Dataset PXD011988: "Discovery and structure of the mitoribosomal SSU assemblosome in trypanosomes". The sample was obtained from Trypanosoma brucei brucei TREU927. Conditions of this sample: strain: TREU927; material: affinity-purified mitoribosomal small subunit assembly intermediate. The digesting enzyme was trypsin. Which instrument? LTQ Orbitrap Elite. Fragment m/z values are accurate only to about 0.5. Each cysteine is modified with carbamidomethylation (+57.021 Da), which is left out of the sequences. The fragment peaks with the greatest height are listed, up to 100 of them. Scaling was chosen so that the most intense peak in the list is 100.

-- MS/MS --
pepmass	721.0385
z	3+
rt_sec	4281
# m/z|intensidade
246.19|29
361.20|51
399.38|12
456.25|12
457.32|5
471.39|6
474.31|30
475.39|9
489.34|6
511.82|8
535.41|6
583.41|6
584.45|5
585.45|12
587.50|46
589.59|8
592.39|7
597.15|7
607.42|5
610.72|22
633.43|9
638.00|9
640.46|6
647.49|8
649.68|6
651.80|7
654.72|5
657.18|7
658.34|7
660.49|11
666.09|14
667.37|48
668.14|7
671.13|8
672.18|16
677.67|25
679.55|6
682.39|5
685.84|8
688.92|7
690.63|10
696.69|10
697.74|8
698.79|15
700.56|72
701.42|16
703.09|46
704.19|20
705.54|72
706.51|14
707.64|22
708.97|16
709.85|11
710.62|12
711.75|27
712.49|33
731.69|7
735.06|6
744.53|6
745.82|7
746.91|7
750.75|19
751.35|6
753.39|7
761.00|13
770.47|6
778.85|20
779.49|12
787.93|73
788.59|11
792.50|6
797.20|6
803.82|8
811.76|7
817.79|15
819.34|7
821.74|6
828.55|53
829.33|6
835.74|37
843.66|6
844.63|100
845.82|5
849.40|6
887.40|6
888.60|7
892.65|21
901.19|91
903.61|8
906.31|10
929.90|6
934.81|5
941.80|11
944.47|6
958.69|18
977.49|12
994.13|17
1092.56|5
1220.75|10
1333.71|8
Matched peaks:
m/z 246.19: y2
m/z 361.20: y3
m/z 456.25: y4-H2O
m/z 474.31: y4
m/z 475.39: y4 M+1
m/z 489.34: b8^2
m/z 535.41: y9^2
m/z 587.50: y5
m/z 610.72: b10^2
m/z 667.37: b11^2
m/z 700.56: y6
m/z 701.42: y6 M+1
m/z 787.93: b13^2
m/z 828.55: y7
m/z 835.74: b14-H2O^2
m/z 844.63: b14^2
m/z 901.19: b15^2
m/z 906.31: b7
m/z 958.69: b16^2
m/z 977.49: b8
m/z 994.13: b17^2
m/z 1092.56: b9
m/z 1333.71: b11
Interpretation: HLFTDEYADQLQLILDAR, 0.99
Modifications: none; Monoisotopic mass: 2160.0851 Da; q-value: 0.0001; Protein: Uncharacterized protein (Tb11.47.0024, Q387C7); Protein positions: 517-534; Organism: Trypanosoma brucei; Observed mass: 2160.094 Da; Residues the ladder does not order: H1-Y7